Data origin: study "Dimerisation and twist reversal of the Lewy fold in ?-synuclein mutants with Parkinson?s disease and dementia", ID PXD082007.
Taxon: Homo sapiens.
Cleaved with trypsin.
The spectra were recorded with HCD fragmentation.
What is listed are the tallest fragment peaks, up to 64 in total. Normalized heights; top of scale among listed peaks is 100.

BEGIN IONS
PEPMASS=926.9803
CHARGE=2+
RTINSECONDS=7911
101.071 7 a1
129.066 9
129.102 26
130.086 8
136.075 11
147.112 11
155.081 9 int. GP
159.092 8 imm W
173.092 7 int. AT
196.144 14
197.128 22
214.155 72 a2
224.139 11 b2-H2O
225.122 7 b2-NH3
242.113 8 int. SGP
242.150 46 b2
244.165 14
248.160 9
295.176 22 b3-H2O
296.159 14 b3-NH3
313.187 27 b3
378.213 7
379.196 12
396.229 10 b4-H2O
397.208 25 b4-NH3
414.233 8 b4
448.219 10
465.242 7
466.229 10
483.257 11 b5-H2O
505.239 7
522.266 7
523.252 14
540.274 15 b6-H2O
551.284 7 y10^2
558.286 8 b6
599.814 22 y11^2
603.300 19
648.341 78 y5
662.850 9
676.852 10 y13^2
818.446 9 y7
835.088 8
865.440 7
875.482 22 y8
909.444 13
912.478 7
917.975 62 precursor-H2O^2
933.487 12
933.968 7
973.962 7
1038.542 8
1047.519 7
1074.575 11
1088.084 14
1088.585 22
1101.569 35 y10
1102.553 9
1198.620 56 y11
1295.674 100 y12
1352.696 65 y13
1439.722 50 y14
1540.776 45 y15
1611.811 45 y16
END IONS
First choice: QIATSGPPPEGGLRWTVS, probability 0.98
Modified residues: none; Calculated monoisotopic mass: 1851.9479 Da; Precursor error: -1.0 ppm; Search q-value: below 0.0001; Source protein: Small VCP/p97-interacting protein (SVIP, Q8NHG7); Precursor neutral mass: 1851.946 Da